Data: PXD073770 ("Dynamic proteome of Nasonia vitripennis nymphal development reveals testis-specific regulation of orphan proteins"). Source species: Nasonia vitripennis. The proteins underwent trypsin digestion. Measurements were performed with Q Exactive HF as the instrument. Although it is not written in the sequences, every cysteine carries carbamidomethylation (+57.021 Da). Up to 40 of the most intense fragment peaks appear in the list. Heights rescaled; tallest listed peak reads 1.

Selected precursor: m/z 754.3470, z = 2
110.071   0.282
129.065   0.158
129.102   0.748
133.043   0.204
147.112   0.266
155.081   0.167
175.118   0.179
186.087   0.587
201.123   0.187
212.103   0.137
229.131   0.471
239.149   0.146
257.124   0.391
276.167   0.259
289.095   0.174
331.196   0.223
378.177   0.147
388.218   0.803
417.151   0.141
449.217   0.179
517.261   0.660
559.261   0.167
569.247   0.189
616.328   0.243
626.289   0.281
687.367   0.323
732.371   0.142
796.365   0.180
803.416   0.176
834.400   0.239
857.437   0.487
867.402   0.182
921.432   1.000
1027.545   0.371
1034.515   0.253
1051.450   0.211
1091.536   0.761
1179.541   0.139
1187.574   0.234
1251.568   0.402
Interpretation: GAGACGLSM(ox)AVEGPSK
Match confidence: 99%
Runners-up: none
Modifications: oxidation on M9 | Molecular formula: C60H102N18O23S2 | Backbone bonds with an ion: 13 of 15 | Order taken from the database: G1-A2, P14-S15
Assigned peaks:
m/z 147.112: y1
m/z 331.196: y3
m/z 388.218: y4
m/z 517.261: y5
m/z 616.328: y6
m/z 687.367: y7
m/z 834.400: y8
m/z 921.432: y9
m/z 1034.515: y10
m/z 1091.536: y11
m/z 1251.568: y12
m/z 626.289: y12²⁺
m/z 129.065: b2
m/z 186.087: b3
m/z 257.124: b4
m/z 417.151: b5
m/z 129.102: y1-H2O
m/z 857.437: y9-CH4SO
m/z 1027.545: y11-CH4SO
m/z 1187.574: y12-CH4SO
m/z 569.247: b7-H2O
m/z 229.131: a4
m/z 155.081: internal-GP
m/z 201.123: internal-LS
m/z 289.095: internal-GAC
m/z 133.043: immonium C(cam)